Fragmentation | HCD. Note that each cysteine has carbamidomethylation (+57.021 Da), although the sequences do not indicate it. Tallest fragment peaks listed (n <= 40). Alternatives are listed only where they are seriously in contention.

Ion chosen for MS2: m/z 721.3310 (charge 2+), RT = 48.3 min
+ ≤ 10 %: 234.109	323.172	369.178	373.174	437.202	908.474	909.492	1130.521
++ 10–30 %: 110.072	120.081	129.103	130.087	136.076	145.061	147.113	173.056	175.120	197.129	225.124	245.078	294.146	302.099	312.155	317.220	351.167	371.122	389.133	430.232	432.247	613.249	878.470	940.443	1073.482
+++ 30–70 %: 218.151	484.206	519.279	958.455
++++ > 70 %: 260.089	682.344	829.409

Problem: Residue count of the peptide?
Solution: The peptide is 13 residues long.

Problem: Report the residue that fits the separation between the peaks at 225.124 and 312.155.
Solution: For a gap of 87.031, the match is serine (S), with residue mass 87.032.

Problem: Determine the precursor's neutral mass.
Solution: Mass (neutral) 1440.647 Da, computed as (m/z − 1.00728) × 2.

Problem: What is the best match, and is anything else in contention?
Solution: [Gln->pyro-Glu]-QLSGDEFYSDVAK 99%

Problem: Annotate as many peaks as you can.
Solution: 147.113 y1; 218.151 y2; 317.220 y3; 432.247 y4; 519.279 y5; 682.344 y6; 829.409 y7; 958.455 y8; 1073.482 y9; 225.124 b2; 312.155 b3; 369.178 b4; 484.206 b5; 613.249 b6; 129.103 y1-H2O; 130.087 y1-NH3; 940.443 y8-H2O; 294.146 b3-H2O; 351.167 b4-H2O; 197.129 a2; 145.061 internal-SG; 173.056 internal-GD; 245.078 internal-DE; 260.089 internal-SGD; 302.099 internal-GDE; 373.174 internal-LSGD; 389.133 internal-SGDE; 120.081 imm(F); 136.076 imm(Y)

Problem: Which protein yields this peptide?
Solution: Spermatogenesis-associated protein 20 (SPATA20, Q8TB22), residues 350 to 362.